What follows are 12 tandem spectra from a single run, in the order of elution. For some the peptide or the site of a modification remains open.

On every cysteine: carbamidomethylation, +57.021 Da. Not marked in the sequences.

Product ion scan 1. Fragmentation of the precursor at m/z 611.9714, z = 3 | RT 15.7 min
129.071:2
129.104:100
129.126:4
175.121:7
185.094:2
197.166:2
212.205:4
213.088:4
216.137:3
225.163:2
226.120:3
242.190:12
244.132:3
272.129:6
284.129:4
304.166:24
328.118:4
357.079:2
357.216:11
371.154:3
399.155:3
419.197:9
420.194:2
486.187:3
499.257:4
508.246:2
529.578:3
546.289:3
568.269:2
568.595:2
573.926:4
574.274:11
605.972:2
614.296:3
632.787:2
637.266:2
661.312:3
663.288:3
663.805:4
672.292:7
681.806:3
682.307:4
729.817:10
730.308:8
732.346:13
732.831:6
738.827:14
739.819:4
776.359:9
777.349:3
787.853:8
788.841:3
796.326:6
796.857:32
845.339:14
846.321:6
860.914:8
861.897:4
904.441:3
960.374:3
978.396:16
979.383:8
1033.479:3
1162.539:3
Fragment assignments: 175.121: y1 +R | 304.166: y2 +E | 546.289: y4 +LE | 661.312: y5 +D | 776.359: y6 +D | 904.441: y7 +K | 1033.479: y8 +E | 1162.539: y9 +E | 681.806: y11^2 +AE | 732.346: y12^2 +T | 796.857: y13^2 +E | 860.914: y14^2 +K | 574.274: y14^3 | 242.190: b2 +LK | 508.246: y8-H2O^2 | 787.853: y13-H2O^2 | 225.163: b2-NH3 | 605.972: p-H2O^3 | 682.307: y11^2 13C
ID: LKETAEEEKDDLEER
ID confidence: firm, 99%
Precursor mass error: +15.5 ppm

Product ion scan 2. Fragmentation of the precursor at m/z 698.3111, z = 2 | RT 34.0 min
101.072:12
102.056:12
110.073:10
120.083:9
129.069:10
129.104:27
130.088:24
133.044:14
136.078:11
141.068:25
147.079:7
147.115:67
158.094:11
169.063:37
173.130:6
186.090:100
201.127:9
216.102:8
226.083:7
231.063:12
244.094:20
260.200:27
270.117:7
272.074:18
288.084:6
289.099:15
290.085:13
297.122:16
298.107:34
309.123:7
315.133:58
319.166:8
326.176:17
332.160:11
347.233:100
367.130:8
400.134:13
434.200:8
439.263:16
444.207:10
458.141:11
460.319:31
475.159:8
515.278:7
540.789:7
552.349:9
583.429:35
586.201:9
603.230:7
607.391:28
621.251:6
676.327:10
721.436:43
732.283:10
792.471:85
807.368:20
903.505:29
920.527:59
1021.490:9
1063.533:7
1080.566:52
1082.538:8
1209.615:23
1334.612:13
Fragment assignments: 147.115: y1 +K | 319.166: y3 +GD | 434.200: y4 +D | 676.327: y6 +EI | 807.368: y7 +M | 1021.490: y9 +TL | 231.063: b2 +DD | 288.084: b3 +G | 129.104: y1-H2O | 130.088: y1-NH3 | 102.056: imm. E
ID: DDGSTLMEIDGDK
ID confidence: good, 90%
Precursor mass error: +14.7 ppm

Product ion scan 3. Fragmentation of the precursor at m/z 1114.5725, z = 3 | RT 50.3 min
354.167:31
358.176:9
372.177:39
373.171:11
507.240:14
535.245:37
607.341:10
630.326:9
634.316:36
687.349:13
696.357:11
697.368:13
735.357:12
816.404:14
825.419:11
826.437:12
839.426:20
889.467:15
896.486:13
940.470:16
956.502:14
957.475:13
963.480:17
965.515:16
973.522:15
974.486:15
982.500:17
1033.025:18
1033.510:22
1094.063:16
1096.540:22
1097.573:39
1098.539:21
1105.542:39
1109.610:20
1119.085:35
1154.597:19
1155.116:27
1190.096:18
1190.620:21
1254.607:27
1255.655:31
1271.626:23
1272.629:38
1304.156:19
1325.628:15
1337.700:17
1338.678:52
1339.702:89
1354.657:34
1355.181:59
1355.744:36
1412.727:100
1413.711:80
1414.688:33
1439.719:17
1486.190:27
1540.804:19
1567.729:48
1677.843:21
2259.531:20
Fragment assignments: 630.326: y6 | 687.349: y7 +G | 963.480: y9 +LY | 1412.727: y13 | 1540.804: y14 +K | 1677.843: y15 +H | 839.426: y15^2 | 1119.085: y19^2 | 1154.597: y20^2 +A | 1254.607: y22^2 +EA | 1304.156: y23^2 +V | 1354.657: y24^2 +T | 735.357: b6 | 1105.542: b10 | 1190.096: b20^2 | 816.404: b7-H2O | 956.502: b16-H2O^2
ID: HAYYVTVEAAPYWLHKPQSHLYGPGETAR
ID confidence: good, 90%
Precursor mass error: +16.1 ppm

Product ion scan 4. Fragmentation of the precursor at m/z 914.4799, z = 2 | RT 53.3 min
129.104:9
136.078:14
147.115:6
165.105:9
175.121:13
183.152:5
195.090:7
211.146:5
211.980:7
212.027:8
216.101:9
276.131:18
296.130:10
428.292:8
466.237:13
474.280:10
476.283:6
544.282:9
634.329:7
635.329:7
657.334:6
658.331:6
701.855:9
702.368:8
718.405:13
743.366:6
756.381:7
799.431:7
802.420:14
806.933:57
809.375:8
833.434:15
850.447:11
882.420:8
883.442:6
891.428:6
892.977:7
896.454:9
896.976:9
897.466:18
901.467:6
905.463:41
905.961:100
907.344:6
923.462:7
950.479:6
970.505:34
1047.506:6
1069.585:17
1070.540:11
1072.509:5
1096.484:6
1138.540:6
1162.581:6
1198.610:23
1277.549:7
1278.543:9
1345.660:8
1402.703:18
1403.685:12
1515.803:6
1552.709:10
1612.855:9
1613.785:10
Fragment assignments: 175.121: y1 +R | 476.283: y4 +TVT | 718.405: y6 +EI | 833.434: y7 +D | 970.505: y8 +H | 1069.585: y9 +V | 1198.610: y10 +E | 1345.660: y11 +F | 1402.703: y12 +G | 701.855: y12^2 | 1515.803: y13 +L | 1612.855: y14 +P | 806.933: y14^2 | 850.447: y15^2 +S | 216.101: b2 +QS | 296.130: b3-NH3 | 466.237: b5-NH3 | 905.463: p-H2O^2 | 905.961: p-NH3^2 | 183.152: int(PL-CO) | 211.146: int(PL) | 544.282: int(PLGFE)
ID: QSPLGFEVHDEITVTR
ID confidence: firm, 99%
Precursor mass error: +15.8 ppm

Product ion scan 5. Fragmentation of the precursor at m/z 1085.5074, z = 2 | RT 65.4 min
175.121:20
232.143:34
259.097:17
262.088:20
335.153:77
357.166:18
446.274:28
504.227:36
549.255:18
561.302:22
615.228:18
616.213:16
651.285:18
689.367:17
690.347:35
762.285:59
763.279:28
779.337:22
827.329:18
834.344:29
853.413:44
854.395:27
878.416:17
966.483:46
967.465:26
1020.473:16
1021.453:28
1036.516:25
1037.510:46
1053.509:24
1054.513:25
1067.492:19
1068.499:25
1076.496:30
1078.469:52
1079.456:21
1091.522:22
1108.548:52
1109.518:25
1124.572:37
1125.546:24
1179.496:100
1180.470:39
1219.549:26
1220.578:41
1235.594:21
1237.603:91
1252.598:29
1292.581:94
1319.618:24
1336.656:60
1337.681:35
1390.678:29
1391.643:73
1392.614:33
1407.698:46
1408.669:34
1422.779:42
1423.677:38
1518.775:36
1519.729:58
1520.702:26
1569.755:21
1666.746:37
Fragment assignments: 175.121: y1 +R | 335.153: y2 +C | 549.255: y4 +VD | 1179.496: y10 | 1292.581: y11 +I | 1391.643: y12 +V | 262.088: b2 +CT | 651.285: b5 +LEF | 878.416: b7 +QV | 357.166: b3-H2O | 1076.496: p-H2O^2
ID: CTLEFQVITGGHYDVDCR
ID confidence: firm, 99%
Precursor mass error: +17.7 ppm

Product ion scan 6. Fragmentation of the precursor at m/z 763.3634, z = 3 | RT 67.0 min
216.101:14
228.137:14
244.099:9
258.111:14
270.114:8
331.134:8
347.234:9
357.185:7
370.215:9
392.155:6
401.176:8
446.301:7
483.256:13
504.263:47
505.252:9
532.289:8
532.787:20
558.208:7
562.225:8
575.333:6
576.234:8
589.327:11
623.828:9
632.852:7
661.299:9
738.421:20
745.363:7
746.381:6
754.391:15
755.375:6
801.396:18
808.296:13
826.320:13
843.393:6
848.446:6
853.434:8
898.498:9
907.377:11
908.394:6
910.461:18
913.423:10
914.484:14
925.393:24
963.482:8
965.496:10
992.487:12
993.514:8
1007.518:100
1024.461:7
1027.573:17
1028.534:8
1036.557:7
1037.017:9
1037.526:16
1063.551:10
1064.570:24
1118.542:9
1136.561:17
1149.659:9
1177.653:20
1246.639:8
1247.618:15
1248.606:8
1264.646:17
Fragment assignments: 347.234: y3 +SIK | 446.301: y4 +V | 738.421: y6 +YE | 853.434: y7 +D | 910.461: y8 +G | 1007.518: y9 +P | 504.263: y9^2 | 1136.561: y10 +E | 1264.646: y11 +Q | 826.320: b8 | 925.393: b9 +V | 1024.461: b10 +V | 1118.542: y10-H2O | 1247.618: y11-NH3 | 558.208: b6-H2O | 808.296: b8-H2O | 907.377: b9-H2O | 270.114: int(PGD) | 562.225: int(PGDYE)
ID: DGSCGVSYVVQEPGDYEVSIK
ID confidence: good, 90%
Precursor mass error: +16.1 ppm

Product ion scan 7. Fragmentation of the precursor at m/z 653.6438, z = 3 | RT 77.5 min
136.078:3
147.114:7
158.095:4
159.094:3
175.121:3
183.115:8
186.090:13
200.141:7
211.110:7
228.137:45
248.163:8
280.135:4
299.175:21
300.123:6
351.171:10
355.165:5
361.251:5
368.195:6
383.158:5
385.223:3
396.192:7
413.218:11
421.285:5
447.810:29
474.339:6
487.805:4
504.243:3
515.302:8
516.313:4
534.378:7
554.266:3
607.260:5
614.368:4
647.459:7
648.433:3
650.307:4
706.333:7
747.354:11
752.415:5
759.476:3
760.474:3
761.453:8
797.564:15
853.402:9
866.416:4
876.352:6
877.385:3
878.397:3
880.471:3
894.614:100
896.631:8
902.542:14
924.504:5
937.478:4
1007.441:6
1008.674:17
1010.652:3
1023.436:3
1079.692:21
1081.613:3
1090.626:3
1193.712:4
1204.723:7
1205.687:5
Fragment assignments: 147.114: y1 +K | 248.163: y2 +T | 607.260: y5 +DDE | 706.333: y6 +V | 853.402: y7 +F | 650.307: b5 | 747.354: b6 +P | 878.397: b7 +M | 1007.441: b8 +E
ID: KFMQDPMEVFVDDETK
ID confidence: good, 90%
Precursor mass error: +15.0 ppm

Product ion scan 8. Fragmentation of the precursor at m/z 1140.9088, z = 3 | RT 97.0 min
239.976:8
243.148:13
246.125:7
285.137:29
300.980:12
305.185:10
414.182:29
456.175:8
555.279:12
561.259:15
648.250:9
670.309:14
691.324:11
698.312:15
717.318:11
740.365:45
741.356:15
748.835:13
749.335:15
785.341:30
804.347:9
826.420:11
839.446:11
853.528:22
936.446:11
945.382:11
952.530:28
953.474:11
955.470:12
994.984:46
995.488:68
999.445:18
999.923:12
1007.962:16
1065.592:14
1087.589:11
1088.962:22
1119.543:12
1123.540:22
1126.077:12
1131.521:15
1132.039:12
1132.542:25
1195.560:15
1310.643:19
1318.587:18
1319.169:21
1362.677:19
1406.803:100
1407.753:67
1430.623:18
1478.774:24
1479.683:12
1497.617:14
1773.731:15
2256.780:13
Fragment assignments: 305.185: y3 +TGK | 555.279: y5 +YS | 740.365: y7 +GQ | 839.446: y8 +V | 952.530: y9 +L | 1065.592: y10 +L | 1406.803: y13 +PMI | 285.137: b2 +FH | 414.182: b3 +E | 561.259: b4 +F | 698.312: b5 +H | 785.341: b6 +S | 1195.560: b10 | 691.324: b12^2 +DA | 748.835: b13^2 +D | 1007.962: b17^2 | 999.445: b17-NH3^2 | 749.335: b13^2 13C
ID: FHEFHSPALEDADFENKPMILLVGQYSTGK
ID confidence: good, 90%
Precursor mass error: +16.1 ppm

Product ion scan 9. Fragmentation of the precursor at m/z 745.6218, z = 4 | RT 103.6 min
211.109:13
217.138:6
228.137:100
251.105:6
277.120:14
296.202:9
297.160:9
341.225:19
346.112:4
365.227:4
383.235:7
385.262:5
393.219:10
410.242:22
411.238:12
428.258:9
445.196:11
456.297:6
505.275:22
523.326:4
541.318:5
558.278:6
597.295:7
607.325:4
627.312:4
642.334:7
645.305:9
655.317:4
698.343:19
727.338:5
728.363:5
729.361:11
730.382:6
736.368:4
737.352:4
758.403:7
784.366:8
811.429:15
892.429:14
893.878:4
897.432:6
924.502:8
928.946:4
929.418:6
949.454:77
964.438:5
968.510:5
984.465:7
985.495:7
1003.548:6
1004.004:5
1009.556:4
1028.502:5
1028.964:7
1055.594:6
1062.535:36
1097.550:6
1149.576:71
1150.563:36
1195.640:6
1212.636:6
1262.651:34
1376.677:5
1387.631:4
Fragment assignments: 597.295: y5 | 698.343: y6 +T | 811.429: y7 +L | 924.502: y8 +L | 964.438: b17^2 | 251.105: a2
ID: DYPAHTEEDKQIQTEAAQLLTSFSEK
ID confidence: tentative, 60%

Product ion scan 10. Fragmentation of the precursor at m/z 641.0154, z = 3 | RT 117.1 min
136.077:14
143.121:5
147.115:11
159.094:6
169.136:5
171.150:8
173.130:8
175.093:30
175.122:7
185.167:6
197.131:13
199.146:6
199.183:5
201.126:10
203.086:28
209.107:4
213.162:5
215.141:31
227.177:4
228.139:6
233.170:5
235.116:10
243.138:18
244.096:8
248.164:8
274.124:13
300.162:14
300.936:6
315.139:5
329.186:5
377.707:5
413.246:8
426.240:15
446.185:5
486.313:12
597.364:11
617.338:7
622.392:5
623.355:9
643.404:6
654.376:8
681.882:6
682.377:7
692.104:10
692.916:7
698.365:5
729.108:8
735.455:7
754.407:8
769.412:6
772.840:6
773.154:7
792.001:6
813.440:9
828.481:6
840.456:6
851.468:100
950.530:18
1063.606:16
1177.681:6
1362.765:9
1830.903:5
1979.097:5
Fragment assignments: 175.122: y1 +R | 486.313: y4 +PTI | 617.338: y5 +M | 754.407: y6 +H | 377.707: y6^2 | 851.468: y7 +P | 426.240: y7^2 | 950.530: y8 +V | 1063.606: y9 +L | 1362.765: y12 +GEL | 681.882: y12^2 | 203.086: b2 +MA | 274.124: b3 +A | 175.093: a2 | 169.136: int(VP-CO) | 185.167: int(LV-CO) | 197.131: int(VP) | 199.183: int(LL-CO) | 213.162: int(LV) | 215.141: int(TI) | 227.177: int(LL) | 244.096: int(AGD)
ID: MAAGDIGELLVPHMPTIR
ID confidence: firm, 99%
Precursor mass error: +14.7 ppm

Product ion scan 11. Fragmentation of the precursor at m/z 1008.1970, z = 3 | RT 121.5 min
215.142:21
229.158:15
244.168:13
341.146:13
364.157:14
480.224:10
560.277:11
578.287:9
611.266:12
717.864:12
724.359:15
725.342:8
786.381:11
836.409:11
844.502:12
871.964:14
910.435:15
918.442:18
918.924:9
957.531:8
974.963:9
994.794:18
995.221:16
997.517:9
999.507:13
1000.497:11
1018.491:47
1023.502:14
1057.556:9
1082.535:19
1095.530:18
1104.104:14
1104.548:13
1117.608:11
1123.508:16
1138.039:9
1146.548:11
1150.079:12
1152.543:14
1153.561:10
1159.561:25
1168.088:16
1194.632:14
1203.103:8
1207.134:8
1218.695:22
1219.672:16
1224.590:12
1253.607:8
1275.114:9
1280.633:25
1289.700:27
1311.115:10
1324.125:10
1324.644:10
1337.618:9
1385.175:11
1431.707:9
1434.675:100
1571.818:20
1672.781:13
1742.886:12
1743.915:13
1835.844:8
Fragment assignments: 244.168: y2 +PK | 844.502: y7 | 1117.608: y9 +CI | 1289.700: y11 +AT | 871.964: y15^2 | 1150.079: y19^2 | 480.224: b4 | 611.266: b5 +M | 910.435: b7 +LW | 1023.502: b8 +L | 1152.543: b9 +E | 1280.633: b10 +Q
ID: NIDHMLWLEQPENIATCIALRPYPK
ID confidence: good, 90%
Precursor mass error: +16.1 ppm

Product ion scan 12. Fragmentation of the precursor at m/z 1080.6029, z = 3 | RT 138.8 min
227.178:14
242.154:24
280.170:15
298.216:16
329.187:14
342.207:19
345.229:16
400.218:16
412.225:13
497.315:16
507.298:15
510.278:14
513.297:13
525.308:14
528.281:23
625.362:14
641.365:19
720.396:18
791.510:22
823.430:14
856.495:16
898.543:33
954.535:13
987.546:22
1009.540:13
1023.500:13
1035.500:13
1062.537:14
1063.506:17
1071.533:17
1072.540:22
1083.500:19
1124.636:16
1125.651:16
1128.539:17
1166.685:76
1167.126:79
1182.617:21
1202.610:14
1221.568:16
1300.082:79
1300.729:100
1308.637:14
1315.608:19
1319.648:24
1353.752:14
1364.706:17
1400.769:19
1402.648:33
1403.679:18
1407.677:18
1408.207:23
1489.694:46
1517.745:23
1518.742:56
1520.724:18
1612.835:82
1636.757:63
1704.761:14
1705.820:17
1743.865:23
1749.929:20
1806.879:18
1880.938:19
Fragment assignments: 345.229: y3 +AVR | 954.535: y8 | 1124.636: y10 +GL | 1400.769: y12 +FE | 1612.835: y14 +PD | 1743.865: y15 +M | 1880.938: y16 +H | 298.216: b3 +ALL | 513.297: b5 +QS | 641.365: b7 +GA | 720.396: b8-H2O | 987.546: b11-H2O
ID: ALLQSGAPAVPQLLHMPDFEGLYPVHLAVR
ID confidence: good, 90%
Precursor mass error: +16.8 ppm

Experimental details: This one is from Homo sapiens. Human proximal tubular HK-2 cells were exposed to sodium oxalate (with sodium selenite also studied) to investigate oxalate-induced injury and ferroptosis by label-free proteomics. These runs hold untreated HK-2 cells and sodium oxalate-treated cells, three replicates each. Sample conditions: strain: HK-2; material: cells; treatment: sodium oxalate. Enzymatic digestion was performed using trypsin. The mass spectrometer used was Q Exactive, with HCD as the fragmentation method.